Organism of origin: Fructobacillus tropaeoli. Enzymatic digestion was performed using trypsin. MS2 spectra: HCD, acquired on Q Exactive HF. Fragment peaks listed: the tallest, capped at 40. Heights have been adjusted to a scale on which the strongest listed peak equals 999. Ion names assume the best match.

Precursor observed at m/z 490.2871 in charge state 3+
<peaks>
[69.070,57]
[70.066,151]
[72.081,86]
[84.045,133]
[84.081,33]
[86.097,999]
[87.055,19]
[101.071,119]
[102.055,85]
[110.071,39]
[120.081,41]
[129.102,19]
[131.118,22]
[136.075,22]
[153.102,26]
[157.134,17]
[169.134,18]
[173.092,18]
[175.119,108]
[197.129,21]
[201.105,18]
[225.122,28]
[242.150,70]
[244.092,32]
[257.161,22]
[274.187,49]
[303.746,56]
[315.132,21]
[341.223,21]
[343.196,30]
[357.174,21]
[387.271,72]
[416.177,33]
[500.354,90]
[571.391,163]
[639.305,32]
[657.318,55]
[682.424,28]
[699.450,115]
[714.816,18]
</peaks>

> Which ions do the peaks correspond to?
72.081	imm(V)
84.045	imm(E-H2O)
86.097	imm(L/I)
87.055	imm(N)
101.071	imm(Q)
102.055	imm(E)
173.092	int. TA
175.119	y(1)
225.122	b(2)-NH3
242.150	b(2)
244.092	int. NE
257.161	y(2)-NH3
274.187	y(2)
315.132	int. ANE
343.196	b(3)
357.174	int. NEI
387.271	y(3)
416.177	int. TANE
500.354	y(4)
571.391	y(5)
639.305	b(6)-H2O
657.318	b(6)
682.424	y(6)-NH3
699.450	y(6)

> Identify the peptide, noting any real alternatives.
IQTANEIQALLVR
Estimated confidence: 0.99

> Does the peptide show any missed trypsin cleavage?
No.